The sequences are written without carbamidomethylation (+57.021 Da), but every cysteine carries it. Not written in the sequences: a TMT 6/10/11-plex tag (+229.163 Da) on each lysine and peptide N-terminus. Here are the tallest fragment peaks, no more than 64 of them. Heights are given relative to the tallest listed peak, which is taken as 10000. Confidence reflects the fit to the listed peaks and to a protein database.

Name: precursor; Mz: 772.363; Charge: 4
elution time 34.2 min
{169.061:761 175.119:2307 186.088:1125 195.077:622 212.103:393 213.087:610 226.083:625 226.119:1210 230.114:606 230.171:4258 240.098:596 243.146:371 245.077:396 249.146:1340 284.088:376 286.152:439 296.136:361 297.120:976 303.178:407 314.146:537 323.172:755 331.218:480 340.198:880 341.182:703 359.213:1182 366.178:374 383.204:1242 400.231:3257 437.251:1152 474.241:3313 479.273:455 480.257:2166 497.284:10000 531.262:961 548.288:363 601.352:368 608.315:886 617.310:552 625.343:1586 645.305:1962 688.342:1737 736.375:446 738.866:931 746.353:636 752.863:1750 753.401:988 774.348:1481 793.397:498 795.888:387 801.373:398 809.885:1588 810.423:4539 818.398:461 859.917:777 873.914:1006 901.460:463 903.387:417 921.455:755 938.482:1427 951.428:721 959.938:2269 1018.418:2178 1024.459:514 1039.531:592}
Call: EDGNEEDKENQGDETQGQQPPQR
Assignment confidence: 99%
Modified residues: only the fixed ones; Formula: C118[13C]8H198N36[15N]2O52; Intensity explained: 85%; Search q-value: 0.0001; Organism: Mus musculus; Order taken from the database: G12-D13
Assignments: y1 175.119 | internal QG 186.088 | internal TQ-H2O 212.103 | internal QP 226.119 | internal TQ 230.114 | cleaved tag 230.171 | internal ED 245.077 | y4^2 249.146 | y2-NH3 286.152 | y2 303.178 | internal QGQ 314.146 | internal QPP 323.172 | a1 331.218 | b1 359.213 | y3-NH3 383.204 | y3 400.231 | b2 474.241 | y4-H2O 479.273 | y4-NH3 480.257 | y4 497.284 | b3 531.262 | internal KEN 601.352 | y5-NH3 608.315 | a4 617.310 | y5 625.343 | b4 645.305 | b8^2 688.342 | y6-NH3 736.375 | a5 746.353 | b9^2 752.863 | y6 753.401 | b5 774.348 | y7-NH3 793.397 | b10-NH3^2 801.373 | b10^2 809.885 | y7 810.423 | b11^2 873.914 | b6 903.387 | y8-NH3 921.455 | y8 938.482 | b13-NH3^2 951.428 | b13^2 959.938 | b7 1018.418 | b14^2 1024.459 | y9 1039.531

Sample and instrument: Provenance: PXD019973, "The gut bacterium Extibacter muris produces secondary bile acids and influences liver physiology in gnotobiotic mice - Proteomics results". Source organism: Mus musculus. Experimental condition: material: liver. Proteins were subjected to digestion with trypsin. The peptides were measured on Q Exactive HF.